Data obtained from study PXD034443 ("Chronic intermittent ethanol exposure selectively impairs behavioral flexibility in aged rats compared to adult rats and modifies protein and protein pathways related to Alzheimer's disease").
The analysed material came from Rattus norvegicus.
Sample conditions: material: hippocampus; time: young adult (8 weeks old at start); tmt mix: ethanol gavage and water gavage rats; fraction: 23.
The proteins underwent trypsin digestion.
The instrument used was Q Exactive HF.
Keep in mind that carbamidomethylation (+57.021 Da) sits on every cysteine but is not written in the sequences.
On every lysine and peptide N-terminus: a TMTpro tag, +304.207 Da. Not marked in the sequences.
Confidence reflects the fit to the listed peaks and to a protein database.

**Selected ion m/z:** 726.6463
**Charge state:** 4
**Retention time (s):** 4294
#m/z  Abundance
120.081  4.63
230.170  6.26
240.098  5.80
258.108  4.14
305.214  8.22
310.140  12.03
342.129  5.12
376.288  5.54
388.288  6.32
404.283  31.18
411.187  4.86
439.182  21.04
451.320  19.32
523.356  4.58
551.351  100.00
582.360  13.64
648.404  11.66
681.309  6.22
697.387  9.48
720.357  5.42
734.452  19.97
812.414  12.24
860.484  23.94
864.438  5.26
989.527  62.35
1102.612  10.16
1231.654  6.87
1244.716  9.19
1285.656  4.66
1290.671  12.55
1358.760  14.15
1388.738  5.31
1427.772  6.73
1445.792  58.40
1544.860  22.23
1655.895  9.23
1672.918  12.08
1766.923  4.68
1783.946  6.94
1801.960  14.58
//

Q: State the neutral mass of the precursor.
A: Taking the proton mass 1.00728 off the m/z and then multiplying by 4 gives 2902.556 Da.

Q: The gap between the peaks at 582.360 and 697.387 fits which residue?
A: The residue matching the gap of 115.027 is aspartate (D), residue mass 115.027.

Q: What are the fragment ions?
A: imm(F) (120.081), internal EQ-18 (240.098), internal EQ (258.108), intact tag (305.214), internal PPD (310.140), internal PDE (342.129), a1 (376.288), b1 (404.283), internal PPDE (439.182), y1 (451.320), a2 (523.356), b2 (551.351), y2 (582.360), b3 (648.404), internal PPDEIE (681.309), y3 (697.387), y4 (812.414), b5 (860.484), b6 (989.527), b7 (1102.612), b8 (1231.654), y5 (1244.716), y6 (1358.760), y7-18 (1427.772), y7 (1445.792), y8 (1544.860), y9-17 (1655.895), y9 (1672.918), y10-18 (1783.946), y10 (1801.960)

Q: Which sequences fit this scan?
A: VFPPDEIEQVSNKDDMK
Confidence: 0.99